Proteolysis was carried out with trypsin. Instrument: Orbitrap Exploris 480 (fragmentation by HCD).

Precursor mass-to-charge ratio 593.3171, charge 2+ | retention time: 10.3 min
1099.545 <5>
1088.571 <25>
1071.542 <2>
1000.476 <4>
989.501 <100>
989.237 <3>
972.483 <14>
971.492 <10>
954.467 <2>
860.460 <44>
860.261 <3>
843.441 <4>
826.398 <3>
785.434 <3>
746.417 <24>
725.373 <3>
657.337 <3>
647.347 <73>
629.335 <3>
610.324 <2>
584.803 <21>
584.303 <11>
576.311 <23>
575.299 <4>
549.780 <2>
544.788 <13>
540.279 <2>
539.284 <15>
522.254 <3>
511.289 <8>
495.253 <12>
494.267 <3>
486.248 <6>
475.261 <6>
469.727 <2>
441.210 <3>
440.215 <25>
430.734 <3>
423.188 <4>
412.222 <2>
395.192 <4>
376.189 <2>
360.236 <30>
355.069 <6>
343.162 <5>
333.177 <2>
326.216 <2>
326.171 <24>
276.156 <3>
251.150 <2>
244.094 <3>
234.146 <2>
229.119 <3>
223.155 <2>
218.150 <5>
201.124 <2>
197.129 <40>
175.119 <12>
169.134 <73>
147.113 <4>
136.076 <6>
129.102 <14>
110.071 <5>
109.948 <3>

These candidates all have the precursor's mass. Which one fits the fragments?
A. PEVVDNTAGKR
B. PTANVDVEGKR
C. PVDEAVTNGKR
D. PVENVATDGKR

Select D (PVENVATDGKR).

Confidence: confident, 99%
Fragment ions: 175.119 y(1), 360.236 y(3), 475.261 y(4), 576.311 y(5), 647.347 y(6), 746.417 y(7), 860.460 y(8), 430.734 y(8) 2+, 989.501 y(9), 495.253 y(9) 2+, 1088.571 y(10), 544.788 y(10) 2+, 197.129 b(2), 326.171 b(3), 440.215 b(4), 539.284 b(5), 610.324 b(6), 826.398 b(8), 629.335 y(6)-H2O, 843.441 y(8)-NH3, 971.492 y(9)-H2O, 972.483 y(9)-NH3, 486.248 y(9)-H2O 2+, 1071.542 y(10)-NH3, 423.188 b(4)-NH3, 522.254 b(5)-NH3, 169.134 a(2), 412.222 a(4), 511.289 a(5), 584.803 parent-NH3 2+, 201.124 internal VE-CO, 229.119 internal VE, 244.094 internal EN, 343.162 internal VEN